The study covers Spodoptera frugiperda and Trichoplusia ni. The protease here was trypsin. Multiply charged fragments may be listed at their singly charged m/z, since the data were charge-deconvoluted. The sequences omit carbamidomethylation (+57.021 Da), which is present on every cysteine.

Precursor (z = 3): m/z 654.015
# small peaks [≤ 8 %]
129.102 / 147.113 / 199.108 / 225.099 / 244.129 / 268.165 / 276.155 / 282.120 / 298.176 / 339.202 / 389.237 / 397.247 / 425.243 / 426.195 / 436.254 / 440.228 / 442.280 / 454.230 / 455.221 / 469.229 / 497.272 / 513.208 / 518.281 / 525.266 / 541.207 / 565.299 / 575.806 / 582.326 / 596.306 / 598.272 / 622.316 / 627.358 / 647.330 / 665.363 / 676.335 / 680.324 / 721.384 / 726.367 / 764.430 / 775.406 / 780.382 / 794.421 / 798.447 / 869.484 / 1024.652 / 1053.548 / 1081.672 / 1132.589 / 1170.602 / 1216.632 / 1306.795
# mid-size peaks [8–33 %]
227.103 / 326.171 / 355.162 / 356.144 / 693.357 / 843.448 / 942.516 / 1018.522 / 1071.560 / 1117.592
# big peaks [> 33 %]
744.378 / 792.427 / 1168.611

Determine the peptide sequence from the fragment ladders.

In neutral form, the 3+ precursor at m/z 654.015 has a mass of 1959.023 Da.

y ions read from the C-terminal end; the starting point is water plus a proton (19.018):
y1 147.113: +128.095 = K
y2 276.155: +129.042 = E
y3 389.237: +113.082 = L/I
y4 518.281: +129.044 = E
y5 647.330: +129.049 = E
y6 744.378: +97.048 = P
y7 843.448: +99.070 = V
y8 942.516: +99.068 = V
y9 1071.560: +129.044 = E
y10 1168.611: +97.051 = P
From the final y ion to the full peptide (MH+): 791.42 = a gap, not read here

b series, read from the N-terminus, beginning at a proton (1.007):
b(n) 268.165: +267.158 = a gap, not read here
b(n) 339.202: +71.037 = A
b(n) 436.254: +97.052 = P
b(n) 565.299: +129.045 = E
b(n) 693.357: +128.058 = Q
b(n) 792.427: +99.070 = V
b(n) 1018.522: +226.095 = perhaps E + P (order unknown)
b(n) 1117.592: +99.070 = V

So far the sequence reads {267.158}APEQVPEVVPEELEK, with masses in place of the unread parts. L stands for leucine or isoleucine, which have the same mass.

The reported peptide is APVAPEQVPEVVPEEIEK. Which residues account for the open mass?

The gap of 267.158 is APV, calculated 267.158.
Calculated mass 1959.020 Da; observed 1959.023 Da.

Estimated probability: 99%
Ion assignments: 129.102 = y1-H2O; 147.113 = y1; 199.108 = int PE-CO; 227.103 = int PE; 268.165 = b3; 276.155 = y2; 326.171 = int VPE; 339.202 = b4; 355.162 = int PEQ; 356.144 = int PEE; 389.237 = y3; 425.243 = int VPEV; 436.254 = b5; 454.230 = int PEQV; 469.229 = int PEEI; 518.281 = y4; 565.299 = b6; 575.806 = y10-H2O^2; 598.272 = int PEEIE; 622.316 = int PVAPEQ; 647.330 = y5; 665.363 = a7; 676.335 = b7-NH3; 680.324 = int PEQVPE; 693.357 = b7; 726.367 = y6-H2O; 744.378 = y6; 764.430 = a8; 775.406 = b8-NH3; 792.427 = b8; 843.448 = y7; 942.516 = y8; 1018.522 = b10; 1053.548 = y9-H2O; 1071.560 = y9; 1117.592 = b11; 1168.611 = y10